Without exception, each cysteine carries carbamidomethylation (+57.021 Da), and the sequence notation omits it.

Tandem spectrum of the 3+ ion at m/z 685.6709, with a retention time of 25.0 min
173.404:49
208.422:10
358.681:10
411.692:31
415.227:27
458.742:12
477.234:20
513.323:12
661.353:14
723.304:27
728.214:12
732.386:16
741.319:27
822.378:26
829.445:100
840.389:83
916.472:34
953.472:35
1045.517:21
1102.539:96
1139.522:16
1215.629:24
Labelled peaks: 411.692 = b(9)-H2O^2; 415.227 = y(9)^2; 458.742 = y(10)^2; 477.234 = b(10)^2; 661.353 = y(7); 723.304 = b(8)-H2O; 732.386 = y(8); 741.319 = b(8); 822.378 = b(9)-H2O; 829.445 = y(9); 840.389 = b(9); 916.472 = y(10); 953.472 = b(10); 1045.517 = y(11); 1102.539 = y(12); 1139.522 = b(12); 1215.629 = y(13)
Possible peptides:
1. HASASQ[Deamidated]GTVIGESPAAGQ[Deamidated]SVAK	0.80
2. none of these	0.20
Observed mass: 2053.991 Da

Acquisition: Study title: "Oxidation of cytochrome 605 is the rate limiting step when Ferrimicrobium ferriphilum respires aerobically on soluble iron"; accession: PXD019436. Species sampled: Ferrimicrobium acidiphilum DSM 19497. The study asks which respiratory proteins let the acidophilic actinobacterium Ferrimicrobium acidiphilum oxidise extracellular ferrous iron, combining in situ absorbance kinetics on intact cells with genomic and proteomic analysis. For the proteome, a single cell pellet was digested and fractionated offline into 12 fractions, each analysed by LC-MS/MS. Sample details: strain: DSM 19497; material: cells. The protease here was trypsin. These are HCD spectra acquired on Orbitrap Fusion.